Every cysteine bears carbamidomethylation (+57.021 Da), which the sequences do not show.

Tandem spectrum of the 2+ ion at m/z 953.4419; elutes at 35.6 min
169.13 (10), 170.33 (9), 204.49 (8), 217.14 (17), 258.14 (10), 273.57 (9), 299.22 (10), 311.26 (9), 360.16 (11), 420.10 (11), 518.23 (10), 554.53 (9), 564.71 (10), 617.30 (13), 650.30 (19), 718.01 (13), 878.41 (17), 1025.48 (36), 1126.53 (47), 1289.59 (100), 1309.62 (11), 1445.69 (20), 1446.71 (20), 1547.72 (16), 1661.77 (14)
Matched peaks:
* 217.14 = a2+
* 360.16 = b3+
* 518.23 = b5+
* 617.30 = b6+
* 650.30 = y6+
* 878.41 = y8+
* 1025.48 = y9+
* 1126.53 = y10+
* 1289.59 = y11+
* 1445.69 = y13+
* 1661.77 = y15+
First choice: LMDTGVYTFEVDTDATK, probability 0.99
Modified residues: none | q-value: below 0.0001 | From protein: Large ribosomal subunit protein uL23 (rplW, A0A0D8FXM9) | Organism: Ferrimicrobium acidiphilum

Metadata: In terms of species, the sample is from Ferrimicrobium acidiphilum DSM 19497. Experimental condition: strain: DSM 19497; material: cells. Cleavage enzyme: trypsin. Measured on Orbitrap Fusion (HCD).